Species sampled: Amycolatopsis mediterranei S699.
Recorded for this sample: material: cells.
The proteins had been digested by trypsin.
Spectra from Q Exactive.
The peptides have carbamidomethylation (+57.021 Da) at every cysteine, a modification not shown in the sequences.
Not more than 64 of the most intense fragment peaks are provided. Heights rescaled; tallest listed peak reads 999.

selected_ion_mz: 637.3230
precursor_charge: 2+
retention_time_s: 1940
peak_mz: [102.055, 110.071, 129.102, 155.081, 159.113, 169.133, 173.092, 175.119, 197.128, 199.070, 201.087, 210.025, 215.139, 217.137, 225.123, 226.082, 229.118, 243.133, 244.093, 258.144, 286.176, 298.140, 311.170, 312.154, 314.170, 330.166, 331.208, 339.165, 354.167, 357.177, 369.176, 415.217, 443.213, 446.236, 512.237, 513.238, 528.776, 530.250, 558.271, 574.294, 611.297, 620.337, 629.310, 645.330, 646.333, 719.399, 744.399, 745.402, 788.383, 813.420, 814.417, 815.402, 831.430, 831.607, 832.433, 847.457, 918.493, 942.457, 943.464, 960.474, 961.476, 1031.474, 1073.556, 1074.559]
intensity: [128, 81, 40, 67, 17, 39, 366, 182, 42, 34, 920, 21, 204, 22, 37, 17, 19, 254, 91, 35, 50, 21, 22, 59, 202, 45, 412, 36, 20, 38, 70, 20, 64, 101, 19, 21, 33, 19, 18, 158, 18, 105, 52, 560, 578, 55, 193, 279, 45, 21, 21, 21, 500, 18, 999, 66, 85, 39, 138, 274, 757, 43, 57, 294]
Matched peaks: {"immonium E": 102.055, "a2": 173.092, "y1": 175.119, "b2": 201.087, "int(EI-CO)": 215.139, "int(EI-H2O)": 225.123, "int(EI)": 243.133, "int(SVA)": 258.144, "a3": 286.176, "int(IES-H2O)": 312.154, "b3": 314.170, "int(IES)": 330.166, "y3": 331.208, "a4": 415.217, "b4": 443.213, "y4": 446.236, "b5-H2O": 512.237, "b5": 530.250, "y5": 574.294, "b6-H2O": 611.297, "b6": 629.310, "y6": 645.330, "y7": 744.399, "y8-H2O": 813.420, "y8-H2O iso1": 814.417, "y8": 831.430, "y9-H2O": 942.457, "y9": 960.474, "y10": 1073.556}
Plausible peptides:
- AEIESVAQDGVR [confident, 99%]
Mods: none
Theoretical neutral mass: 1272.6310 Da
Explained intensity: 54%
Organism: Amycolatopsis mediterranei
Order not fixed by the main ion series: A1-E2, G10-V11
Probably mixed in: ENIAQVGTVTSR/2 at m/z 637.84, with b2 244.093, b3 357.177, y6 620.337, y7 719.399, y8 847.457, y9 918.493